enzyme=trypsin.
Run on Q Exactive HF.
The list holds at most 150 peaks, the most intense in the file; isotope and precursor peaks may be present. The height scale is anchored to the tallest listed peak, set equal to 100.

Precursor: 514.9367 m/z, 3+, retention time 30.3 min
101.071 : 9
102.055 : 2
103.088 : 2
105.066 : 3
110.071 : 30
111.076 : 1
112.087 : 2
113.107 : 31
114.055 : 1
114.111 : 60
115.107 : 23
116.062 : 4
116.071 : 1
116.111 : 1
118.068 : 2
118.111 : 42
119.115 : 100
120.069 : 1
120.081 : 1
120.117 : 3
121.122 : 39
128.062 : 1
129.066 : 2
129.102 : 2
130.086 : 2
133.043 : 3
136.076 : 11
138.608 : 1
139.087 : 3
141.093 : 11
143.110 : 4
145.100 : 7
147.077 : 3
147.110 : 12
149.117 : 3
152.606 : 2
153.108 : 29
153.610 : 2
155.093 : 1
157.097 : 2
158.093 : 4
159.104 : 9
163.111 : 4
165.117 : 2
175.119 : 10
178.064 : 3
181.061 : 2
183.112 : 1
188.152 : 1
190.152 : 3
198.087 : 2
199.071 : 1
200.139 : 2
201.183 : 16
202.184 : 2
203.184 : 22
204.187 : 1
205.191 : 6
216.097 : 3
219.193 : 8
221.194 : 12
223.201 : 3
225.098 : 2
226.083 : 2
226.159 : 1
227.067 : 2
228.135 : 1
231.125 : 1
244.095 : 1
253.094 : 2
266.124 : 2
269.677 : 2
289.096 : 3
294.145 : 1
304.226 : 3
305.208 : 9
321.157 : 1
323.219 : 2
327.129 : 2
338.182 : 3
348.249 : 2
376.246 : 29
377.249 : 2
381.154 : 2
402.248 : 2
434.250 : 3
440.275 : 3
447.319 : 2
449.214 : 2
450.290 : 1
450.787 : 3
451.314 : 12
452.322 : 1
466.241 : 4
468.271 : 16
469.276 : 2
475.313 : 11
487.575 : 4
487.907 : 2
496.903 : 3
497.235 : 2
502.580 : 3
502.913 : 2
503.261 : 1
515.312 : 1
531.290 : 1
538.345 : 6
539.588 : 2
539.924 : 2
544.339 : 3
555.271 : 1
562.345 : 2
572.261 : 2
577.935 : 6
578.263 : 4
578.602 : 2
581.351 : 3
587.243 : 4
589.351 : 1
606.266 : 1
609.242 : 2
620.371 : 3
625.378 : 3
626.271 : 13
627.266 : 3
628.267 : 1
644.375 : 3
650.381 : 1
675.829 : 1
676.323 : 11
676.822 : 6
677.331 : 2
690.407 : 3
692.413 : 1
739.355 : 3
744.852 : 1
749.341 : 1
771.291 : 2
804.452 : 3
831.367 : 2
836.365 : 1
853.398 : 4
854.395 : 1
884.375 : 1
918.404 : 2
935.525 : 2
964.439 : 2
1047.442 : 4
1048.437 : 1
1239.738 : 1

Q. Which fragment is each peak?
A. 101.07 = imm Q | 112.09 = imm R-NH3 | 113.11 = reporter | 114.11 = reporter | 115.11 = reporter | 116.11 = reporter | 118.11 = reporter | 119.12 = reporter | 120.12 = reporter | 121.12 = reporter | 133.04 = imm C(cam) | 136.08 = imm Y | 158.09 = y1-NH3 | 175.12 = y1 | 321.16 = y2-NH3 | 338.18 = y2 | 376.25 = b1 | 377.25 = b1 iso1 | 447.32 = a2 | 449.21 = y3-NH3 | 466.24 = y3 | 475.31 = b2 | 544.34 = b3-H2O | 562.35 = b3 | 609.24 = y4-NH3 | 626.27 = y4 | 690.41 = b4 | 739.36 = y5 | 804.45 = b5 | 836.37 = y6-NH3 | 853.40 = y6 | 854.40 = y6 iso1 | 964.44 = y7-NH3

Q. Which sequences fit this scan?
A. [iTRAQ8plex]-AVSQNIC[Carbamidomethyl]QYR, probability 99%

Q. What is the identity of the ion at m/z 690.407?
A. The peak at m/z 690.407 is the ion b4, which here means the first 4 residues (AVSQ), charge 1+.

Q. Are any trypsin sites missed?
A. No site was missed.